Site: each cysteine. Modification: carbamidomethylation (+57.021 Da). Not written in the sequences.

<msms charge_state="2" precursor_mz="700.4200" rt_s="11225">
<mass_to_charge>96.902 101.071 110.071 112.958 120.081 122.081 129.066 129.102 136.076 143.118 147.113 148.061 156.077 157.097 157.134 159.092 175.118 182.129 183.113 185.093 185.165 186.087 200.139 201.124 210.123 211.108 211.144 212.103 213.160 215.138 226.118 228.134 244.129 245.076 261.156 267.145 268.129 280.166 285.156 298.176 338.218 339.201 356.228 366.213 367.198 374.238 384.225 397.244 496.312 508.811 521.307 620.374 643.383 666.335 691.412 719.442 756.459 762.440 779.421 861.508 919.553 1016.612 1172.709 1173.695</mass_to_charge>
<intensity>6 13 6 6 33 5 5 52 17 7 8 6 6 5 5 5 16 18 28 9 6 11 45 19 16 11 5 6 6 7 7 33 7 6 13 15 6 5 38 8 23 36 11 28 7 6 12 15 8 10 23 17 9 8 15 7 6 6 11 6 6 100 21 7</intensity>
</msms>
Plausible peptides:
1) QVGVPSLVVFLNK (95%)
2) QVGVPSIVVFLNK (5%)
The I/L forms fit the peaks equally well.
Molecular formula: C66H110N16O17 | Precursor mass error: +1.4 ppm | Share of listed intensity explained: 74% | Observed mass: 1398.825 Da
Peak annotations for the leading candidate: y1 at 147.113, y2 at 261.156, y3 at 374.238, y4 at 521.307, y5 at 620.374, y6 at 719.442, y8 at 919.553, y9 at 1016.612, y9++ at 508.811, y11 at 1172.709, b2 at 228.134, b3 at 285.156, b4 at 384.225, y1-H2O at 129.102, y2-NH3 at 244.129, y3-H2O at 356.228, b2-H2O at 210.123, b2-NH3 at 211.108, b3-H2O at 267.145, b3-NH3 at 268.129, b4-H2O at 366.213, b4-NH3 at 367.198, b8-H2O at 762.440, b9-H2O at 861.508, a1 at 101.071, a2 at 200.139, precursor-H2O++ at 691.412, internal-VG at 157.097, internal-SL-H2O at 183.113, internal-PS at 185.093, internal-LV-CO at 185.165, internal-SL at 201.124, internal-LV at 213.160, internal-PSL-H2O at 280.166, internal-PSL at 298.176, internal-VPSL at 397.244, internal-PSLVV at 496.312, internal-PSLVVF at 643.383, imm F at 120.081

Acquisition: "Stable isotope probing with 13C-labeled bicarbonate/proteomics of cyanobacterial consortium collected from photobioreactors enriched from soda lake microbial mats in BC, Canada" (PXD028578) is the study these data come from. Sample organism: Phormidium sp. OSCR. Sample conditions: material: cell pellet; treatment: 13C-bicarbonate (2% 13C); setting: stirred photobioreactor, 16:8 h light:dark. Proteins were cut into peptides with trypsin. Spectra were recorded on Q Exactive using HCD fragmentation.